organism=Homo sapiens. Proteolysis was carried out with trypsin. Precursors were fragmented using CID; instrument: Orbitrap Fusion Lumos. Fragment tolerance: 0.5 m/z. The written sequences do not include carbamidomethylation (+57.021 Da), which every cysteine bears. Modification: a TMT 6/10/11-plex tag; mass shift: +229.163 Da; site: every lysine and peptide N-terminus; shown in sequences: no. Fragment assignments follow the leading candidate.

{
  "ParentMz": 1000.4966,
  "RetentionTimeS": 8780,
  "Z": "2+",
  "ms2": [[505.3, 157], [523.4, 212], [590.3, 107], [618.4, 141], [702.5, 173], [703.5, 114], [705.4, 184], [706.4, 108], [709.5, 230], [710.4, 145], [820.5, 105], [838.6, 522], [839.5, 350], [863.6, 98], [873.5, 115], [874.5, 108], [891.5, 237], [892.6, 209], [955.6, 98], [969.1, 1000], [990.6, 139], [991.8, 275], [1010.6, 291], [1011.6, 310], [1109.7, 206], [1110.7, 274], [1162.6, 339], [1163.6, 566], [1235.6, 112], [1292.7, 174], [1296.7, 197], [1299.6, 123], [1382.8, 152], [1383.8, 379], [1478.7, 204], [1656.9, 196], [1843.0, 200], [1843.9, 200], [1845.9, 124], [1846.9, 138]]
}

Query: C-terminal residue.
It is lysine (K).

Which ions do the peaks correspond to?
* 523.4 = y2 +FK
* 709.5 = y4 +GE
* 838.6 = y5 +E
* 1010.6 = y7 +GD
* 1109.7 = y8 +V
* 1382.8 = y10 +SW
* 505.3 = b2 +DC
* 618.4 = b3 +I
* 705.4 = b4 +S
* 891.5 = b5 +W
* 990.6 = b6 +V
* 1162.6 = b8 +GD
* 820.5 = y5-H2O
* 873.5 = b5-H2O
* 590.3 = a3
* 863.6 = a5
* 991.8 = p-H2O(2+)
* 706.4 = b4 M+1
* 839.5 = y5 M+1

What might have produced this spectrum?
DCISWVGDEGEFK (very high)